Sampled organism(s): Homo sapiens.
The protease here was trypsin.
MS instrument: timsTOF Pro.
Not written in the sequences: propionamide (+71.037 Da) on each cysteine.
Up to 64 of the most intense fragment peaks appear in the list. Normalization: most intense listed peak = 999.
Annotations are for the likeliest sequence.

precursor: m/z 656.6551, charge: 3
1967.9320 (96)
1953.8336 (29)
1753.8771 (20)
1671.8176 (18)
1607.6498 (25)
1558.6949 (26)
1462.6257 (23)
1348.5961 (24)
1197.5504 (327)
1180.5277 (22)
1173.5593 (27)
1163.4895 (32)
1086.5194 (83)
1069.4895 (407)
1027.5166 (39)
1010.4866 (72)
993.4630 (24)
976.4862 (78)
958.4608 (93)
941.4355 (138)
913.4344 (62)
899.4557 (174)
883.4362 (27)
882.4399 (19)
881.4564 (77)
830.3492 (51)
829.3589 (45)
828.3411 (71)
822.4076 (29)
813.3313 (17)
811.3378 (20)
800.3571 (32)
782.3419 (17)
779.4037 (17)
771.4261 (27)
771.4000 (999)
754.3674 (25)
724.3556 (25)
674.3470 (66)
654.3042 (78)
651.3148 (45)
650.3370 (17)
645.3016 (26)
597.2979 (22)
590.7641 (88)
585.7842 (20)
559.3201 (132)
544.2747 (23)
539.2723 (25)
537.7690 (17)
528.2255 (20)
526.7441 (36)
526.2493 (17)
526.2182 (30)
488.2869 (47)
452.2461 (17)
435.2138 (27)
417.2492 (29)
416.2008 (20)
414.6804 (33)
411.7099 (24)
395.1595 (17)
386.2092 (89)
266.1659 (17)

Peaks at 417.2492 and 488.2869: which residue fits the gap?
The step is 71.0377; alanine (A) has residue mass 71.0371 and matches it.

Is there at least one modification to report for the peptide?
No modification to report.

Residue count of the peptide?
Residue count: 16.

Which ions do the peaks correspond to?
417.2492 y3+ +LER
488.2869 y4+ +A
559.3201 y5+ +A
674.3470 y6+ +D
771.4000 y7+ +P
386.2092 y7++
899.4557 y8+ +Q
1027.5166 y9+ +Q
266.1659 b2+ +KH
452.2461 b3+ +W
539.2723 b4+ +S
654.3042 b5+ +D
828.3411 b6+ +C
414.6804 b6++
941.4355 b7+ +L
1069.4895 b8+ +Q
1197.5504 b9+ +Q
754.3674 y7-NH3+
881.4564 y8-H2O+
882.4399 y8-NH3+
1010.4866 y9-NH3+
435.2138 b3-NH3+
526.2493 b8-H2O++
526.7441 b8-NH3++
1180.5277 b9-NH3+
590.7641 b9-NH3++
1462.6257 b12-H2O+
800.3571 a6+
913.4344 a7+
416.2008 int(CLQ)

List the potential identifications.
KHWSDCLQQPDAALER
Conf.: very high